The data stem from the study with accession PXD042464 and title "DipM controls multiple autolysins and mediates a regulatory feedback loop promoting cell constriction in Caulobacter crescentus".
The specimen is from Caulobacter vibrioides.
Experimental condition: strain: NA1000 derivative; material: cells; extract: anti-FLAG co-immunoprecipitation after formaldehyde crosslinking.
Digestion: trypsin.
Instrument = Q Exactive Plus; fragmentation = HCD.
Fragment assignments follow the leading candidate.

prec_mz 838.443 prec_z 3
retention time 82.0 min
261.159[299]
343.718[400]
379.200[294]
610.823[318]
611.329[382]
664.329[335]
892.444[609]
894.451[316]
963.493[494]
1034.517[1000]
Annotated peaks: y3 = 379.200, y6 = 664.329, y8 = 892.444, y10 = 1034.517, b2 = 261.159
First choice: IFLQGPGAGAGPTAAAVAADIADVMTK, 0.60
Precursor neutral mass: 2512.307 Da